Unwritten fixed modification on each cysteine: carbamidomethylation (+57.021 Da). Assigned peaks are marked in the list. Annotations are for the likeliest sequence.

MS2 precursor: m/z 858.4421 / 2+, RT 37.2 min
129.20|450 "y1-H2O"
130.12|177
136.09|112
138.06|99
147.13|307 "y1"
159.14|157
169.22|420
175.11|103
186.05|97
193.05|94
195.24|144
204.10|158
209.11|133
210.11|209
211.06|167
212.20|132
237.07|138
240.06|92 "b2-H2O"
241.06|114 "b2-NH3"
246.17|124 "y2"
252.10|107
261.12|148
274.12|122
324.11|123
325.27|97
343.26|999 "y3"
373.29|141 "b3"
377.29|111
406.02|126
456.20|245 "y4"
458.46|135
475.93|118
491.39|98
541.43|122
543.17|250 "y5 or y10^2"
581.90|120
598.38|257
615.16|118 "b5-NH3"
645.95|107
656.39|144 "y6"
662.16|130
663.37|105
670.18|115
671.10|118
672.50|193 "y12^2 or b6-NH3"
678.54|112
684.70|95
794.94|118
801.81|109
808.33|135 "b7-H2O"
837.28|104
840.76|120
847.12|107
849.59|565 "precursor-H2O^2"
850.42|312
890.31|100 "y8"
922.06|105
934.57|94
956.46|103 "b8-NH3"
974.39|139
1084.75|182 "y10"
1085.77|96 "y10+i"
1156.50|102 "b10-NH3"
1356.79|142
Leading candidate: QEDMKGHFSISIPVK
P(correct): 0.99
Next best: none
Monoisotopic mass: 1714.8712 Da
Share of listed intensity explained: 42%
Cleavages seen: 8 of 14
Organism: Homo sapiens
Precursor neutral mass: 1714.870 Da

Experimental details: Source species: Homo sapiens. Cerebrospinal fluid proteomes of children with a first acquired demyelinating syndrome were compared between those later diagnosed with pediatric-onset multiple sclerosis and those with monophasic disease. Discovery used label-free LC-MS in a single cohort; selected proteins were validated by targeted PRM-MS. The sample: material: cerebrospinal fluid; time: first demyelinating attack. Peptides were produced with trypsin as the protease. Measurements were performed with Orbitrap Fusion as the instrument. Low-resolution MS/MS; allow 0.5 m/z on fragment masses.